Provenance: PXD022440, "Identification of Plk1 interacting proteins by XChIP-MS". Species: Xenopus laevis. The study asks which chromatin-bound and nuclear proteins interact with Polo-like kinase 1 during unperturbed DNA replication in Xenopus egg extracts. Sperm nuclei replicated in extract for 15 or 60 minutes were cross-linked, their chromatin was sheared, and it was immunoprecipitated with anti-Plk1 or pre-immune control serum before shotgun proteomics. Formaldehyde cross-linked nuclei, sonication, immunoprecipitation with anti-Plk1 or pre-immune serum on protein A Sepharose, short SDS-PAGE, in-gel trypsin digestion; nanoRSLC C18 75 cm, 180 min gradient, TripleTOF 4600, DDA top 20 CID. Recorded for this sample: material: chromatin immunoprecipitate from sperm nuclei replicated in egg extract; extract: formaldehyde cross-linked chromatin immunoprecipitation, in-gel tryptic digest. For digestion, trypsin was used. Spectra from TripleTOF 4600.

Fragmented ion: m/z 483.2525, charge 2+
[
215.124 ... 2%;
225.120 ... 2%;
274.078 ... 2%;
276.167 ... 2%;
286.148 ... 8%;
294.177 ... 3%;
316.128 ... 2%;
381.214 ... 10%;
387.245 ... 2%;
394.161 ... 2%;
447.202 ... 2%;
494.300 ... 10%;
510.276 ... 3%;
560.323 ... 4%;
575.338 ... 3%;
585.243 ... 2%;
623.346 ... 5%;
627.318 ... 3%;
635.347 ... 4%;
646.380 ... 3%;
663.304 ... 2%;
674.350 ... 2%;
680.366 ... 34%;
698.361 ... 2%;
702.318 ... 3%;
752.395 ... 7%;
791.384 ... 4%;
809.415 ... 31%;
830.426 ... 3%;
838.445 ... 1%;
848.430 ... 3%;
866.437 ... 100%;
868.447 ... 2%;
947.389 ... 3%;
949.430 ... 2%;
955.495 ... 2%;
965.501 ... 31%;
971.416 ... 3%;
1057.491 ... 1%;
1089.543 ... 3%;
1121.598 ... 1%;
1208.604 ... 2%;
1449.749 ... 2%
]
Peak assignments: 294.177: y2; 381.214: y3; 494.300: y4; 623.346: y5; 680.366: y6; 809.415: y7; 866.437: y8; 791.384: y7-H2O; 848.430: y8-H2O; 965.501: parent
Plausible peptides: {"VGEGELSFK": "99%"}
Modified residues: none
Formula: C43H68N10O15
Intensity explained: 73%
Backbone bonds with an ion: 7 of 8
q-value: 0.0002
Source protein: Ran GTPase-activating protein 1 (rangap1.L, Q7ZY43)
Species: Xenopus laevis
Neutral mass: 964.490 Da
Order not shown by the fragments: F8-K9